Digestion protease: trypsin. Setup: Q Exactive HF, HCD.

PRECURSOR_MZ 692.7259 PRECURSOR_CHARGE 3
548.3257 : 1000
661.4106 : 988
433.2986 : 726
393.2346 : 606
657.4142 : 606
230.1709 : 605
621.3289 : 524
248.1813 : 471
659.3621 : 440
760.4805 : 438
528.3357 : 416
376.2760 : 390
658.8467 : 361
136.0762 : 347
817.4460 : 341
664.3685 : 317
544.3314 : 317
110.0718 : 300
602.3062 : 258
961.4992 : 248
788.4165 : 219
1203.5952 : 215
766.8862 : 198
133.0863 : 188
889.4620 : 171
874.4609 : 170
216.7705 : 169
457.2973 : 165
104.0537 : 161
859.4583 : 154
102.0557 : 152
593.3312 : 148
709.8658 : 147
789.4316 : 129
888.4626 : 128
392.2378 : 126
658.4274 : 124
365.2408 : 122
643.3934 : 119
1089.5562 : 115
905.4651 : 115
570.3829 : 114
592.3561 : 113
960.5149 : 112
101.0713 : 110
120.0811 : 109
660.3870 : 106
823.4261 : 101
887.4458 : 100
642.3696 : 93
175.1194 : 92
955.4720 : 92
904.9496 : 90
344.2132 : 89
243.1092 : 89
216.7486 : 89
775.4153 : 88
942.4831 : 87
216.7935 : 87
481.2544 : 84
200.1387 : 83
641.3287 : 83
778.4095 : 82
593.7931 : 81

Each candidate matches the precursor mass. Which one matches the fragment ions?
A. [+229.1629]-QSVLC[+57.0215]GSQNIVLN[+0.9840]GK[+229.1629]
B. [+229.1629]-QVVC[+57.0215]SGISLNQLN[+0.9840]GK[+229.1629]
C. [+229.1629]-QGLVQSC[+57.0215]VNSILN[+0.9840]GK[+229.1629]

A, which is [+229.1629]-QSVLC[+57.0215]GSQNIVLN[+0.9840]GK[+229.1629].

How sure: firm, 98%
What each peak is: 548.33 y3; 661.41 y4; 433.30 y2; 657.41 b4; 230.17 whole tag; 760.48 y5; 376.28 y1; 817.45 b5; 544.33 b3; 961.50 b7; 1203.60 b9; 874.46 b6; 1089.56 b8; 101.07 imm(Q)